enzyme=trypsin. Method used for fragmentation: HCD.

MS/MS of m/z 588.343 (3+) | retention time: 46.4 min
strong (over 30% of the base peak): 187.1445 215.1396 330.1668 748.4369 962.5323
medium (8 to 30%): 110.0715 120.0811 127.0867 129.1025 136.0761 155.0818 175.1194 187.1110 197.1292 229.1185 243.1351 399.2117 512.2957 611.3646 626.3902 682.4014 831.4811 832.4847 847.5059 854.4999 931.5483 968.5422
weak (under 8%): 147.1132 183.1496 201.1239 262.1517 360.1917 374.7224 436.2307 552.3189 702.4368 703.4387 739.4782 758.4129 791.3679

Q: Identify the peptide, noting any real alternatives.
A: KGDVLLIDNLAVLHSR [99%]

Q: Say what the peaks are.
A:
m/z 110.0715: imm H
m/z 175.1194: y(1)
m/z 262.1517: y(2)
m/z 399.2117: y(3)
m/z 512.2957: y(4)
m/z 611.3646: y(5)
m/z 626.3902: b(6)
m/z 682.4014: y(6)
m/z 739.4782: b(7)
m/z 854.4999: b(8)
m/z 968.5422: b(9)
Further peaks fit a co-eluting peptide: TLDVPVYITR, charge 2, m/z 588.84; its peaks: b(2) 215.1396, b(3) 330.1668, y(4) 552.3189, y(6) 748.4369, y(7) 847.5059, y(8) 962.5323